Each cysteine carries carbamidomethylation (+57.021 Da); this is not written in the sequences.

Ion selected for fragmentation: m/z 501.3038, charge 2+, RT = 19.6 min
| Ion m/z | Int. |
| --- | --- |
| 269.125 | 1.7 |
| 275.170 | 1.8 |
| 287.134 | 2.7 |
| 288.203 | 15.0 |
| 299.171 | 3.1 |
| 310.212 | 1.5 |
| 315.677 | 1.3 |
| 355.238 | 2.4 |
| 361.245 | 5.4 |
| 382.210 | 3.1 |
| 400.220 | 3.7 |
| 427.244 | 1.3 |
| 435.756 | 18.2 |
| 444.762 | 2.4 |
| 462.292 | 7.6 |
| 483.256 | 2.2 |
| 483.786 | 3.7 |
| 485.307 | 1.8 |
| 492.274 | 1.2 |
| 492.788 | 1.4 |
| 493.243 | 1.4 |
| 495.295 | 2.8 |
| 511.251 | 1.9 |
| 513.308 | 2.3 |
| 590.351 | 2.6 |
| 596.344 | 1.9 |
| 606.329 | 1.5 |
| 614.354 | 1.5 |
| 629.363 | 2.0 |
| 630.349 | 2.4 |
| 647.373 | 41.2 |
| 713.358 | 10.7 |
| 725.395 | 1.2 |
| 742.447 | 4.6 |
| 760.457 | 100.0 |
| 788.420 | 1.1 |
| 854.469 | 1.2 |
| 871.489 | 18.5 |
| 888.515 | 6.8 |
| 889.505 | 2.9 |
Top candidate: LQLGQTLTK - confident
Chemical formula: C44H80N12O14
Calculated monoisotopic mass: 1000.5917 Da
Precursor mass error: +1.3 ppm
Share of listed intensity explained: 79%
Bond coverage: 6 of 8
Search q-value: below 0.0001
Protein match: Cell division protein FtsZ (ftsZ, Q1D0T7)
Residues: 58-66
Organism: Myxococcus xanthus
Residues the ladder does not order: L7-K9
Peak labels:
- y3, 361.245
- y4, 462.292
- y5, 590.351
- y6, 647.373
- y7, 760.457
- y8, 888.515
- y8++, 444.762
- b3, 355.238
- y6-H2O, 629.363
- y6-NH3, 630.349
- y6-NH3++, 315.677
- y7-H2O, 742.447
- y8-NH3, 871.489
- y8-H2O++, 435.756
- precursor-NH3++, 492.788
- internal GQT-H2O, 269.125
- internal GQT, 287.134
- internal QLG, 299.171
- internal LGQT, 400.220

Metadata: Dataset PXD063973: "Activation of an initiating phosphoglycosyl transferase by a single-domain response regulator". Derived from Myxococcus xanthus DK 1622. Proteolytic enzyme: trypsin. The fragmentation method was HCD, and the measurements were made on Orbitrap Exploris 480.